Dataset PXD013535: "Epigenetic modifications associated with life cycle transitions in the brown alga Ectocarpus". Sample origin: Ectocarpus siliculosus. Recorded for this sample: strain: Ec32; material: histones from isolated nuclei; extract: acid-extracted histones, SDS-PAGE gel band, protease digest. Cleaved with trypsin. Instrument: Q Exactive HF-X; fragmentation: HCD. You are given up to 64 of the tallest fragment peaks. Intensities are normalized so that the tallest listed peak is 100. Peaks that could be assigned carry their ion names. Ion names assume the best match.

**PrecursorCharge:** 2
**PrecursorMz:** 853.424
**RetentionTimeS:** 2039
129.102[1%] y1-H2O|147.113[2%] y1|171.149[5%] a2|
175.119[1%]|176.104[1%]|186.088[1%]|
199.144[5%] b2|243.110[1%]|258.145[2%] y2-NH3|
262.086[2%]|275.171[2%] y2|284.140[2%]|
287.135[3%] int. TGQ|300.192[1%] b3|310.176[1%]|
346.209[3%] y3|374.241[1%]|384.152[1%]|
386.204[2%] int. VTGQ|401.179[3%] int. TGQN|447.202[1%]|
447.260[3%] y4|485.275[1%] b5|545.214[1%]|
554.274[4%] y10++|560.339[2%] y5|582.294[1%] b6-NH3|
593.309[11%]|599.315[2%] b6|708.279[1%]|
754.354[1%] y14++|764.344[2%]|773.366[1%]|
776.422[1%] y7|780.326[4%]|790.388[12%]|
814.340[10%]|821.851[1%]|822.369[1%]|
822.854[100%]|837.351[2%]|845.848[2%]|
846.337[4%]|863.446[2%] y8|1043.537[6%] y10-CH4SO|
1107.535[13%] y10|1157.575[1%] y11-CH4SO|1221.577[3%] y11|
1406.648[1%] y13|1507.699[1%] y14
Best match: VVTGQNPM[+15.9949]SSELTAQK (confidence 0.99)
Calculated mass: 1704.8353 Da
Cleavages seen: 11 of 15
Protein match: DJ-1/PfpI domain-containing protein (Esi_0000_0632, D8LBT2)
Position in protein: 203-218
Organism: Ectocarpus siliculosus
Residues the ladder does not order: G4-Q5, P7-M8, S10-E11